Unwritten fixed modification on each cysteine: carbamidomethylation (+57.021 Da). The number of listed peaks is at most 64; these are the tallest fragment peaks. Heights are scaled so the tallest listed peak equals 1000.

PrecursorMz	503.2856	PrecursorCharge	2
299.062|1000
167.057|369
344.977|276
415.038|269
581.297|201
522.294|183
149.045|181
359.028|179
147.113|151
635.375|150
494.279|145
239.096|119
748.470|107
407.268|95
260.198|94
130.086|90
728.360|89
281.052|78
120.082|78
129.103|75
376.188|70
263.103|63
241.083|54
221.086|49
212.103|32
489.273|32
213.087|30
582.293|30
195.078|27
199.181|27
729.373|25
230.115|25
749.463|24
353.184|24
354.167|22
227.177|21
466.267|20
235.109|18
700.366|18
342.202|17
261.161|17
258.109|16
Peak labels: y1 = 147.113 | y2 = 260.198 | y3 = 407.268 | y4 = 522.294 | y5 = 635.375 | y6 = 748.470 | b2 = 258.109 | y1-18 = 129.103 | y1-17 = 130.086 | b2-17 = 241.083 | b3-18 = 353.184 | b3-17 = 354.167 | b4-18 = 466.267 | b5-18 = 581.297 | b6-18 = 728.360 | a2 = 230.115 | parent-18(2+) = 494.279 | int(LID) = 342.202 | int(IDF) = 376.188 | int(LIDF) = 489.273 | immonium F = 120.082
Sequence: QELIDFLK
Assignment confidence: 0.99
Runners-up: none
Modified residues: none; Error: +2.4 ppm; Bonds covered: 6 of 7; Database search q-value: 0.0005; Order taken from the database: Q1-E2

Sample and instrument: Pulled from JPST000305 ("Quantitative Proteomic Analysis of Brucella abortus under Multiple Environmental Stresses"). The specimen is from Brucella abortus. Enzymatic digestion was performed using trypsin. Acquisition instrument: Q Exactive.